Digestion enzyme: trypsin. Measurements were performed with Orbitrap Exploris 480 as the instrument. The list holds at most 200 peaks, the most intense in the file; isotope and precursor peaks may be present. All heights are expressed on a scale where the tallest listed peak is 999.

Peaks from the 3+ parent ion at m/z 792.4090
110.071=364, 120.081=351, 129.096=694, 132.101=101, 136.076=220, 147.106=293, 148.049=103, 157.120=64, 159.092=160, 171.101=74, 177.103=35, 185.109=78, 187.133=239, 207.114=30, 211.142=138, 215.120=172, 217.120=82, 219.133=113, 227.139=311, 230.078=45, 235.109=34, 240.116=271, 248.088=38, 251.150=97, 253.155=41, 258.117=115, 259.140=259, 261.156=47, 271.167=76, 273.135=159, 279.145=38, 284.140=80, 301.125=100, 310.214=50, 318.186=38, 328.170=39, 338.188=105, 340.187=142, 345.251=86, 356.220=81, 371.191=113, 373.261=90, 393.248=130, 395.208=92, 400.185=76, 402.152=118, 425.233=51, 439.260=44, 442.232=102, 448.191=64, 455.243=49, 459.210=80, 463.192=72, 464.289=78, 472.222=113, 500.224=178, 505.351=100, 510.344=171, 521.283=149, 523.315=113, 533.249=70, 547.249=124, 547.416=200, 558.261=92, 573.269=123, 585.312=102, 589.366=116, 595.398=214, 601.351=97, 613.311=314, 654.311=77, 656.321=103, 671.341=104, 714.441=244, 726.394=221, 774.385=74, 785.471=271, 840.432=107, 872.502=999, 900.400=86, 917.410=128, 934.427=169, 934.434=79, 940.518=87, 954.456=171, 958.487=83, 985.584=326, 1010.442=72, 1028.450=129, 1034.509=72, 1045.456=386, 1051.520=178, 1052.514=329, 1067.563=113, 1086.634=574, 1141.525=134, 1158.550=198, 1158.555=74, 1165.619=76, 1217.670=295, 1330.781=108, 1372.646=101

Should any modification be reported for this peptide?
Yes, report cyclisation to pyroglutamate on the N-terminus.

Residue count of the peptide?
Residues: 21.

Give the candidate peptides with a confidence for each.
(-17.03)-QKTTMTNEQLMTISAGFHLLK (secure)

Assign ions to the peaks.
110.071  imm H
120.081  imm F
371.191  int(EQL)
442.232  b4
448.191  int(TMTN)
455.243  int(GFHL)
459.210  b8++
510.344  y4
573.269  b5
656.321  b6-H2O
714.441  y6
785.471  y7
872.502  y8
917.410  b8
958.487  y17-H2O++
985.584  y9
1028.450  b9-NH3
1045.456  b9
1086.634  y10
1141.525  b10-NH3
1158.550  b10
1217.670  y11
1330.781  y12
1372.646  b12-H2O

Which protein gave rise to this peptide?
Serum albumin 2 (EOD39_11471, A0A662YVA5, Acipenser ruthenus), residues 599 to 619.

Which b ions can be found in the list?
b4, b5, b8, b9 and b10.

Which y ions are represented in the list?
y4, y6, y7, y8, y9, y10, y11 and y12.